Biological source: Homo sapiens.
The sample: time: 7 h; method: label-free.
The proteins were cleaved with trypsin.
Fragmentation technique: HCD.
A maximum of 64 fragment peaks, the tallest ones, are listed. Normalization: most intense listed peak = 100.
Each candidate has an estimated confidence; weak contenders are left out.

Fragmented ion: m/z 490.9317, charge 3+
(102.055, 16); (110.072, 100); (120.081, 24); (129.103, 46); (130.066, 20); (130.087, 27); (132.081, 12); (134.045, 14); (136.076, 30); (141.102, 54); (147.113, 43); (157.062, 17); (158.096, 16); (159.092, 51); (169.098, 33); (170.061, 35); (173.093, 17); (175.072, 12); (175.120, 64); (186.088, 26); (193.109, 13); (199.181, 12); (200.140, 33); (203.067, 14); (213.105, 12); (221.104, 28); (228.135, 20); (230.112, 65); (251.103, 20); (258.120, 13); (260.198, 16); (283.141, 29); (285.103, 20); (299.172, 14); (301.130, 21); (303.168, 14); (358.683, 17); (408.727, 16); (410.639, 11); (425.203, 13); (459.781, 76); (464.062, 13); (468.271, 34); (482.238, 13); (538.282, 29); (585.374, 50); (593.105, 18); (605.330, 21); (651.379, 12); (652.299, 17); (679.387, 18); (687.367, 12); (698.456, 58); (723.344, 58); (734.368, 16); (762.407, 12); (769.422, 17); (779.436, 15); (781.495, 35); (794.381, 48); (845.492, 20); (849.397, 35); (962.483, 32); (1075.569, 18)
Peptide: PANILLDEHGHVR [99%]
Formula: C64H103N21O19 | Error: -0.4 ppm | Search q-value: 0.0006 | Source protein: Beta-adrenergic receptor kinase 1 (GRK2, P25098) | Organism: Homo sapiens | Neutral mass: 1469.773 Da | Order not shown by the fragments: G10-V12
Fragment assignments:
ion	m/z
H immonium	110.07
y1	175.12
a2	141.10
y7	849.40
y4	468.27
b2	169.10
y8	962.48
y9(2+)	538.28
b3	283.14
y5	605.33
y9	1075.57
y6-H2O(2+)	358.68
E immonium	102.06
y6	734.37
internal ANI	299.17
y5(2+)	303.17
y7(2+)	425.20
y12(2+)	687.37